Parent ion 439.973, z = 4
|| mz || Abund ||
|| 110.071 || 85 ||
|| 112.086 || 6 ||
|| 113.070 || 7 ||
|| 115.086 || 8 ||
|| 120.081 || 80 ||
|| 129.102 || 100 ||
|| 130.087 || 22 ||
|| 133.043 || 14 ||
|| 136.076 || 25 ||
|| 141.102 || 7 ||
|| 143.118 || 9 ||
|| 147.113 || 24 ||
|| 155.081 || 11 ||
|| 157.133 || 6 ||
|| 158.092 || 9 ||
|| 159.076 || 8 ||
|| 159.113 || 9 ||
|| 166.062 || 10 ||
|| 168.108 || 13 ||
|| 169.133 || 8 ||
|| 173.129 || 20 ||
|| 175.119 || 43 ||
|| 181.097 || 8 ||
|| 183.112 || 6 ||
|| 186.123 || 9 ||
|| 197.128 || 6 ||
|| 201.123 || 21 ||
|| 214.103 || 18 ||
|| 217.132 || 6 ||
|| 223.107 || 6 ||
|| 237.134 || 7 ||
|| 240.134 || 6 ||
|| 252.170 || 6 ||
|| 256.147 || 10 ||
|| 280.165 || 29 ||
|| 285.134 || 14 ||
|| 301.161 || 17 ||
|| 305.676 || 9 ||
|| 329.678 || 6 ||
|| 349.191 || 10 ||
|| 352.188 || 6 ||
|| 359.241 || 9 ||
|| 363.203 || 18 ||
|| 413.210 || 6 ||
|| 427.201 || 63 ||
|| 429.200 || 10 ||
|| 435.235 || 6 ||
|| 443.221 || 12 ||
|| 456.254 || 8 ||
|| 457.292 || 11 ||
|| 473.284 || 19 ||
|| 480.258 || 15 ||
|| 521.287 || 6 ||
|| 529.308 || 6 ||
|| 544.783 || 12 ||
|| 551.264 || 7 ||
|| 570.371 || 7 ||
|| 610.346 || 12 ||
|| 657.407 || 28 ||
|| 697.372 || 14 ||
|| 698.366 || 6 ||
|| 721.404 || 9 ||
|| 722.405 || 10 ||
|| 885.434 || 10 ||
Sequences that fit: {"FHKC(+57.02)LSVGMSHNAIR": "99%"}
Elemental formula: C75H121N25O20S2 | Calculated monoisotopic mass: 1755.8661 Da | Bond coverage: 7 of 14 | Neutral mass: 1755.863 Da
Fragment ions:
  110.071 immonium H
  112.086 immonium R-NH3
  120.081 immonium F
  133.043 immonium C(cam)
  158.092 y1-NH3
  175.119 y1
  285.134 b2
  305.676 y5 2+
  349.191 y6 2+
  359.241 y3
  443.221 y8 2+
  456.254 y4-NH3
  473.284 y4
  610.346 y5
  697.372 y6
  885.434 y8

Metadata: Sample details: run type: standard. Fragmented by HCD. Material: synthetic peptides.